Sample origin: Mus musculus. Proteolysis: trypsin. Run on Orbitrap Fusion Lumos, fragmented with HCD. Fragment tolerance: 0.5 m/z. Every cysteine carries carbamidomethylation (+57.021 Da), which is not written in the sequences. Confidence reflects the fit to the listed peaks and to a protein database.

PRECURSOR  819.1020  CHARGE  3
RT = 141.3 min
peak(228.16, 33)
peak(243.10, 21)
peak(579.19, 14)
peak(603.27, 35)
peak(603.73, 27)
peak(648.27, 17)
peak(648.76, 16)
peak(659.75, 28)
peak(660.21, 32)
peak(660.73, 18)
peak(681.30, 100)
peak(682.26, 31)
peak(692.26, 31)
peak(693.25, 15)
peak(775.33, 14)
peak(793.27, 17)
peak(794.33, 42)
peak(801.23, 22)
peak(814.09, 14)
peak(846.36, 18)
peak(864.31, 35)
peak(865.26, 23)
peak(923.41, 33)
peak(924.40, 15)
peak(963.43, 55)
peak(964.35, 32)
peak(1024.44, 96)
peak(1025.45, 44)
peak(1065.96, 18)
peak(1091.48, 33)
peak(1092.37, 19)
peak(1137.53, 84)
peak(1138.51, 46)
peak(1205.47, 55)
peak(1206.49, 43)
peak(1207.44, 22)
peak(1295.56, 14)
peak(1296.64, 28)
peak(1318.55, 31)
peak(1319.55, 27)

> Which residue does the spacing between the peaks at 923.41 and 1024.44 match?
The residue matching the gap of 101.03 is threonine (T), residue mass 101.05.

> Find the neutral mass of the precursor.
First m/z − 1.00728, then × 3: 2454.284 Da.

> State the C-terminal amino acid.
K, lysine.

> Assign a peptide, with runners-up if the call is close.
1. (-17.03)-QCGHLITAVQNIITELPVNSHK: high, 90%

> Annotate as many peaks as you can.
243.10 y4 2+; 681.30 y6; 794.33 y7; 923.41 y8; 1024.44 y9; 1137.53 y10; 579.19 b5; 692.26 b6; 793.27 b7; 864.31 b8; 963.43 b9; 1091.48 b10; 1205.47 b11; 603.27 b11 2+; 1318.55 b12; 660.21 b12 2+; 775.33 b7-H2O; 846.36 b8-H2O; 682.26 y6 13C; 693.25 b6 13C; 865.26 b8 13C; 924.40 y8 13C; 964.35 b9 13C; 1025.45 y9 13C; 1092.37 b10 13C; 1138.51 y10 13C; 1206.49 b11 13C; 1319.55 b12 13C

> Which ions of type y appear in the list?
y4, y6, y7, y8, y9 and y10.

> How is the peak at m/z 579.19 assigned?
The identity of the m/z 579.19 peak is b5: the first 5 residues (QCGHL), charge 1+.

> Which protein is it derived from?
Ankyrin repeat, SAM and basic leucine zipper domain-containing protein 1 (Asz1, Q8VD46), residues 366 to 387.